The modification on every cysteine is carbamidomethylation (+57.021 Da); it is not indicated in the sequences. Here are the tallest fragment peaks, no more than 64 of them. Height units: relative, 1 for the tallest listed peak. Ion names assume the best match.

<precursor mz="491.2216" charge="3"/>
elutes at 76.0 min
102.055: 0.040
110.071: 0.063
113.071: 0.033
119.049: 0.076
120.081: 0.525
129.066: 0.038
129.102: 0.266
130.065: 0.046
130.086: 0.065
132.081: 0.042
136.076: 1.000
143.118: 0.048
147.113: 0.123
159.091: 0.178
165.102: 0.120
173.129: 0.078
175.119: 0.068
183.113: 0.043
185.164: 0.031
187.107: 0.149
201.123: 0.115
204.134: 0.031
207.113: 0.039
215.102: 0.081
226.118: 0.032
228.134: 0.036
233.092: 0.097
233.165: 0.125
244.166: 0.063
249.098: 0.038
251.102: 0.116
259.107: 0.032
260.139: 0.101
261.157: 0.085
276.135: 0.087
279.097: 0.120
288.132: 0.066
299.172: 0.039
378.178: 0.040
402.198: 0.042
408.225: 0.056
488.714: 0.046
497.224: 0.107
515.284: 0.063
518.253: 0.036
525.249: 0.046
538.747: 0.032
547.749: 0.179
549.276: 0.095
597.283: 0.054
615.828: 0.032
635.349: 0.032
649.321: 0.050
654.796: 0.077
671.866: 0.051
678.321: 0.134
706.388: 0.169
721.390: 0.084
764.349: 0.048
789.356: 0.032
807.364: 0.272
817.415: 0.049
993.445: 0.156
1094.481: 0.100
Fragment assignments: 147.11: y(1) +K; 549.28: y(4) +MRD; 678.32: y(5) +E; 807.36: y(6) +E; 993.45: y(7) +W; 497.22: y(7)²⁺; 1094.48: y(8) +T; 547.75: y(8)²⁺; 597.28: y(9)²⁺ +V; 654.80: y(10)²⁺ +D; 279.10: b(2) +YD; 129.10: y(1)-H2O; 130.09: y(1)-NH3; 789.36: y(6)-H2O; 488.71: y(7)-NH3²⁺; 538.75: y(8)-H2O²⁺; 251.10: a(2); 173.13: int. VT-CO; 183.11: int. VT-H2O; 187.11: int. DV-CO; 201.12: int. VT; 215.10: int. DV; 260.14: int. TW-CO; 288.13: int. TW; 102.06: immonium E; 136.08: immonium Y; 159.09: immonium W
Rank 1: YDVTWEEMRDK (0.99)
Theoretical neutral mass: 1470.6449 Da
Mass error: -1.3 ppm
Explained intensity: 60%
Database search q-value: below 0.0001
Species: Mus musculus
Order not shown by the fragments: M8-D10
Apparently also in the isolation window: KGTDIM[Oxidation]YTGTLDCWRK (4+, m/z 490.99): 402.20: b(4); 515.28: b(5); 649.32: y(4); 764.35: y(5)

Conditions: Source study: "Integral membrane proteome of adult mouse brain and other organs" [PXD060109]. The material is from Mus musculus. Digestion enzyme: trypsin.